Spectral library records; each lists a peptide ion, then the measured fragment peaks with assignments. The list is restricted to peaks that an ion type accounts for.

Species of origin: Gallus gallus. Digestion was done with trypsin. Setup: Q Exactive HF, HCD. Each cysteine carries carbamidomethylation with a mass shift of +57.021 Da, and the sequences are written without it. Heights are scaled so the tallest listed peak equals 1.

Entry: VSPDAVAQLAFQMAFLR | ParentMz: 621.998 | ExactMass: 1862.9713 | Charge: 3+
mass, Abundance, assignment
120.081, 1.000, Imm-F
158.093, 0.058, y1-NH3
159.113, 0.155, a2
169.098, 0.076, b2-H2O
175.119, 0.322, y1
187.108, 0.156, b2
242.151, 0.038, int. AVA
271.178, 0.039, y2-NH3
284.125, 0.155, int. PDA
288.203, 0.054, y2
299.172, 0.047, int. VAQ
383.192, 0.068, int. PDAV
435.269, 0.060, y3
454.232, 0.048, int. PDAVA
470.221, 0.067, b5
506.309, 0.144, y4
569.292, 0.064, b6
582.287, 0.137, int. PDAVAQ
604.322, 0.080, y10-NH3 2+
637.350, 0.273, y5
640.331, 0.032, b7
748.381, 0.057, y6-NH3
765.405, 0.162, y6
768.395, 0.094, b8
912.478, 0.275, y7
983.519, 0.174, y8
1096.591, 0.054, y9
END
Chance of being right: 99%

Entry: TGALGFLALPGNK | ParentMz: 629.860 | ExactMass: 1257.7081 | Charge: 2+
mass, Abundance, assignment
120.081, 0.573, Imm-F
129.066, 0.027, int. GA
129.102, 0.301, y1-H2O
130.086, 0.076, y1-NH3
131.081, 0.082, a2
143.118, 0.053, int. LG-CO
147.113, 0.121, y1
155.082, 0.045, int. PG
157.134, 0.093, int. AL-CO
159.077, 0.528, b2
171.113, 0.045, int. LG
183.149, 0.068, int. LP-CO
185.128, 0.054, int. AL
211.144, 0.054, int. LP
212.103, 0.047, b3-H2O
230.114, 0.632, b3
242.151, 0.064, int. GAL
244.131, 0.041, y2-NH3
261.158, 0.093, y2
269.125, 0.093, int. PGN
315.205, 0.045, a4
318.181, 0.162, y3
339.204, 0.048, int. ALPG
343.200, 0.032, b4
372.227, 0.034, a5
382.209, 0.053, b5-H2O
389.219, 0.114, int. ALGF
397.220, 0.062, y4-H2O
398.205, 0.085, y4-NH3
400.219, 0.036, b5
415.231, 1.000, y4
528.316, 0.131, y5
547.290, 0.029, b6
599.353, 0.160, y6
712.437, 0.139, y7
859.508, 0.073, y8
916.526, 0.238, y9
1029.610, 0.051, y10
END
Chance of being right: 99%

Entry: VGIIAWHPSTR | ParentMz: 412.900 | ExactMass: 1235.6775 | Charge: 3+
mass, Abundance, assignment
129.102, 0.263, a2
143.118, 0.351, int. GI-CO
157.097, 0.163, b2
157.133, 0.094, int. IA-CO
158.091, 0.037, y1-NH3
159.092, 0.374, Imm-W
171.113, 0.165, int. GI
175.119, 0.230, y1
185.128, 0.081, int. IA
199.181, 0.147, int. II-CO
227.176, 0.060, int. II
230.129, 0.037, int. AW-CO
235.119, 0.041, int. HP
258.124, 0.029, int. AW
258.159, 0.021, y2-H2O
270.181, 0.035, b3
276.167, 0.029, y2
284.197, 0.185, int. GII
296.151, 0.051, int. WH-CO
298.214, 0.020, int. IIA
324.146, 0.121, int. WH
355.232, 0.076, int. GIIA
363.199, 0.043, y3
395.182, 0.106, int. AWH
442.242, 0.035, y4-H2O
443.226, 0.080, y4-NH3
460.252, 1.000, y4
508.267, 0.032, int. IAWH
597.311, 0.387, y5
783.390, 0.267, y6
854.428, 0.314, y7
967.511, 0.092, y8
END
Chance of being right: 99%

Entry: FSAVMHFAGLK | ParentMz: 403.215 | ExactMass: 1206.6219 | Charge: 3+
mass, Abundance, assignment
120.081, 1.000, Imm-F
129.066, 0.010, int. AG
129.102, 0.077, y1-H2O
130.086, 0.065, y1-NH3
131.081, 0.056, int. SA-CO
143.118, 0.050, int. AV-CO
147.113, 0.084, y1
159.076, 0.045, int. SA
171.113, 0.021, int. AV
191.118, 0.059, int. FA-CO
207.113, 0.060, a2
219.113, 0.012, int. FA
235.109, 0.015, b2
242.151, 0.015, int. AGL
258.144, 0.021, int. SAV
260.197, 0.011, y2
269.107, 0.019, int. MH
285.136, 0.010, int. HF
388.257, 0.016, y4
535.322, 0.029, y5
672.382, 0.028, y6
803.421, 0.025, y7
END
Chance of being right: 99%

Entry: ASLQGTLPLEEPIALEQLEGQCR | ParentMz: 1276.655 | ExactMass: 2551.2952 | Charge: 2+
mass, Abundance, assignment
175.119, 0.098, y1
183.149, 0.062, int. LP-CO
186.089, 0.025, int. QG
201.123, 0.024, int. SL
211.144, 0.049, int. LP
242.150, 0.086, int. LQ
254.150, 0.131, b3-H2O
269.125, 0.083, int. QGT-H2O
272.160, 0.043, b3
287.135, 0.032, int. QGT
299.173, 0.018, int. LQG
311.172, 0.030, int. SLQ-H2O
329.183, 0.035, int. SLQ
335.150, 0.043, y2
340.188, 0.054, int. PLE
382.210, 0.068, b4-H2O
383.194, 0.037, b4-NH3
400.220, 0.073, b4
457.242, 0.021, b5
469.232, 0.152, int. PLEE
520.230, 0.182, y4
540.278, 0.178, b6-H2O
558.288, 0.062, b6
643.380, 0.034, a7
649.271, 0.083, y5
653.362, 0.199, b7-H2O
671.374, 0.057, b7
679.367, 0.036, int. PLEEPI
750.411, 0.038, b8-H2O
762.355, 0.069, y6
863.497, 0.035, b9-H2O
890.415, 0.109, y7
941.474, 0.020, y16 2+
992.537, 0.025, b10-H2O
1019.458, 0.130, y8
1121.580, 0.019, b11-H2O
1132.542, 0.120, y9
1203.581, 0.166, y10
1316.665, 0.027, y11
1413.718, 0.552, y12
1524.748, 0.022, y13-H2O
1542.759, 0.202, y13
1653.797, 0.024, y14-H2O
1671.809, 0.126, y14
1784.891, 0.050, y15
1863.941, 0.034, y16-H2O
1881.945, 1.000, y16
1995.033, 0.077, y17
2153.098, 0.047, y19
END
Chance of being right: 99%